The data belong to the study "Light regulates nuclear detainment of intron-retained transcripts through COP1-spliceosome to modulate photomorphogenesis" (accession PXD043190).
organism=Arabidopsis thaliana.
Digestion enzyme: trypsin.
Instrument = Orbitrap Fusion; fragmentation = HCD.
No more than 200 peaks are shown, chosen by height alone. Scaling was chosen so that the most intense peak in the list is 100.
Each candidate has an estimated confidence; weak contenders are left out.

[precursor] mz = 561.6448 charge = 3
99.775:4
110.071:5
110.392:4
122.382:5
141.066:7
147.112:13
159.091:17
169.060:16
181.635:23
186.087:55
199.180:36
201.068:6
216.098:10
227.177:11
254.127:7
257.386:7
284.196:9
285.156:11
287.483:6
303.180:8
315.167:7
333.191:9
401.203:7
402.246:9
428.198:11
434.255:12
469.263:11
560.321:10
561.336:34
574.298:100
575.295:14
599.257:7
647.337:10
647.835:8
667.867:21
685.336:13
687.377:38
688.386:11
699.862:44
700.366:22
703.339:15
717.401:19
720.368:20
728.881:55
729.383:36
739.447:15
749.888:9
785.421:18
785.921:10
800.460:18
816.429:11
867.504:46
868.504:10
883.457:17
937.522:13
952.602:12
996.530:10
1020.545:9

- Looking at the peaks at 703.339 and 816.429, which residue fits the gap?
  With a residue mass of 113.084, leucine or isoleucine (L/I) matches the gap of 113.090.

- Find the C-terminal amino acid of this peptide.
  Lysine, written K.

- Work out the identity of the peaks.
    147.112 y(1)+ +K
  333.191 y(2)+ +W
  574.298 y(5)+ +PSG
  703.339 y(6)+ +E
  816.429 y(7)+ +I
  728.881 y(12)++
  785.421 y(13)++ +I
  227.177 b(2)+ +LI
  739.447 b(6)+
  867.504 b(7)+ +Q
  434.255 b(7)++
  685.336 y(6)-H2O+
  720.368 y(12)-NH3++
  199.180 a(2)+
  159.091 imm W
  729.383 y(12)++ isotope
  785.921 y(13)++ isotope
  868.504 b(7)+ isotope

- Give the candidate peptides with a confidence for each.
  LINRLEQIEPSGWK
P(correct): 0.99

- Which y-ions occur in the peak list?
  y1, y2, y5, y6, y7, y12 and y13.

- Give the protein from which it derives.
  DExH-box ATP-dependent RNA helicase DExH15 chloroplastic (ISE2, B9DFG3), residues 966 to 979; number of other genes with the same peptide: 3.

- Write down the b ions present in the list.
  b2, b6 and b7.